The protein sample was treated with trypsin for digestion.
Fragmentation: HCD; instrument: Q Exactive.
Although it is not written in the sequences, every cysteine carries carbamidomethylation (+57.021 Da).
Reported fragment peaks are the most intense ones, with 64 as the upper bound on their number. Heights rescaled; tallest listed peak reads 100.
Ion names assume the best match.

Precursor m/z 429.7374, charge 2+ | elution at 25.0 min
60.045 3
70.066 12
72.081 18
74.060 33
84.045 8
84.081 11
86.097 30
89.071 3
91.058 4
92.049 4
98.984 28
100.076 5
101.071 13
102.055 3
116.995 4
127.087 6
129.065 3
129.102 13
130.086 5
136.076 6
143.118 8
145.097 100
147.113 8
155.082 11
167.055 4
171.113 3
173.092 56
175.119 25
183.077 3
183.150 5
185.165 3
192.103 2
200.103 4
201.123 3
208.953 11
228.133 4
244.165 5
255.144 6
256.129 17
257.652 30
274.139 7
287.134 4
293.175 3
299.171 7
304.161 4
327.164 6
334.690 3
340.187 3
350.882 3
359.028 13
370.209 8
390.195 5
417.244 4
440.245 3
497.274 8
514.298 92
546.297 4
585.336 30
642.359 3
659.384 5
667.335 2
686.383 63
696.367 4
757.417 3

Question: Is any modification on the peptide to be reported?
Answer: None.

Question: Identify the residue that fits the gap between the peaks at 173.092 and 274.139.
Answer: The separation is 101.047, consistent with threonine (T) at residue mass 101.048.

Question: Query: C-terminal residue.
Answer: R = arginine.

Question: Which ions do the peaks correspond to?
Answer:
imm P	70.066
a1	74.060
imm E-18	84.045
imm L/I	86.097
imm E	102.055
a2	145.097
b2-18	155.082
b2	173.092
y1	175.119
b3-18	256.129
y4^2	257.652
b3	274.139
y2-17	287.134
y5^2	293.175
y2	304.161
b4-18	327.164
y6-18^2	334.690
internal-PIE	340.187
y7-18^2	370.209
y3	417.244
y4-17	497.274
y4	514.298
y5	585.336
y6	686.383
y7	757.417

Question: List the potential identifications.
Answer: TATAPIER - 99%

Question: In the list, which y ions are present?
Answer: y1, y2, y3, y4, y5, y6 and y7.